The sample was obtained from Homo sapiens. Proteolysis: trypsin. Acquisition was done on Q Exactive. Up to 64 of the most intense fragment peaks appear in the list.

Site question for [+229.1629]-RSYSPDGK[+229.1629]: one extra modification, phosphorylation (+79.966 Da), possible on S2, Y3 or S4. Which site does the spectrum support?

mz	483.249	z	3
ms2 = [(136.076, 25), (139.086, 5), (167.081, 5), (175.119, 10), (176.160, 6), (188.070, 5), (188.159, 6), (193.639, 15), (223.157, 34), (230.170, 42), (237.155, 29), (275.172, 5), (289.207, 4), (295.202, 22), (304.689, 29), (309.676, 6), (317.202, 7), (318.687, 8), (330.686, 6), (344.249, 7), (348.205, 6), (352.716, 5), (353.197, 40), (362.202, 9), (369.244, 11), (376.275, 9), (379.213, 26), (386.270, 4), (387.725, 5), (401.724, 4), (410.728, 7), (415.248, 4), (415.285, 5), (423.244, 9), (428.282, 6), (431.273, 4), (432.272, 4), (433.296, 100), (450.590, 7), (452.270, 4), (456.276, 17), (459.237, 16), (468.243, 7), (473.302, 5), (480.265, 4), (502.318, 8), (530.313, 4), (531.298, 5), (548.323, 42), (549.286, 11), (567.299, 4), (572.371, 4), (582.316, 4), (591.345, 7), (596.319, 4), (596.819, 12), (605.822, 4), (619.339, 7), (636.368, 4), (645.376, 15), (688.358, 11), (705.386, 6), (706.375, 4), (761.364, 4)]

Putting the modification on S4 matches b3++ at 318.687 and b3 at 636.368; putting it on Y3 does not. The ion evidence from b2++ at 237.155, b3++ at 318.687 and b2 at 473.302 matches a modified S4 and not a modification on S2. The site turns out to be S4: [+229.1629]-RSYS[+79.9663]PDGK[+229.1629].

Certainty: 0.99
Assignments: immonium Y (136.076), b1++ (193.639), intact tag (230.170), b2++ (237.155), b3++ (318.687), b4-H3PO4++ (353.197), y1 (376.275), b1 (386.270), b5-H3PO4++ (401.724), y2-H2O (415.285), y2 (433.296), precursor-H3PO4+++ (450.590), b2-NH3 (456.276), b6-H3PO4++ (459.237), b2 (473.302), y3-H2O (530.313), y3-NH3 (531.298), y3 (548.323), b3-NH3 (619.339), b3 (636.368), y4 (645.376), b4-H3PO4 (705.386)